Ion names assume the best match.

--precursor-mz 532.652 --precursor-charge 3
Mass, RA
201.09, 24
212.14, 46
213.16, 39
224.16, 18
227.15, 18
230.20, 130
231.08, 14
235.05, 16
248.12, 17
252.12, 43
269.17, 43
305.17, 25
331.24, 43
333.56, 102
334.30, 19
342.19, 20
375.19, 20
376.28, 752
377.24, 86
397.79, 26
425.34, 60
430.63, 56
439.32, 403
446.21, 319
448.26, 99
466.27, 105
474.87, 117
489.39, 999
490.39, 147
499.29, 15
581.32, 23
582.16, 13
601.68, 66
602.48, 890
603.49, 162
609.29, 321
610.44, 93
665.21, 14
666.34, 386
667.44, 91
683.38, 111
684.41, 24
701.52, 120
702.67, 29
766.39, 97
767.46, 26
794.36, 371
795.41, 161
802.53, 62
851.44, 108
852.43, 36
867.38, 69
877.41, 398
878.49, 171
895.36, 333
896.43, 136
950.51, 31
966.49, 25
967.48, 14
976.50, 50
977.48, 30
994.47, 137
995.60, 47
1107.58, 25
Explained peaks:
376.28	y1
489.39	y2
602.48	y3
701.52	y4
802.53	y5
466.27	y6²⁺
331.24	b1
446.21	b2
609.29	b3
666.34	b4
794.36	b5
397.79	b5²⁺
895.36	b6
448.26	b6²⁺
994.47	b7
1107.58	b8
877.41	b6-H2O
439.32	b6-H2O²⁺
976.50	b7-H2O
581.32	a3
766.39	a5
377.24	y1 isotope
490.39	y2 isotope
603.49	y3 isotope
610.44	b3 isotope
667.44	b4 isotope
702.67	y4 isotope
795.41	b5 isotope
878.49	b6-H2O isotope
896.43	b6 isotope
995.60	b7 isotope
Proposed sequence: (tmt)-TDYGQTVIIK(tmt), 0.99
Chemical formula: C67[13C]8H124N14[15N]2O21
Protein match: Mucin-13 (Muc13, P19467)
Position in protein: 318-327
Protein's organism: Mus musculus
Neutral mass: 1594.934 Da

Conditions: Source organism: Mus musculus. Protein digestion was performed with trypsin. Instrument of acquisition: Orbitrap Eclipse. Fragment m/z values are accurate only to about 0.5.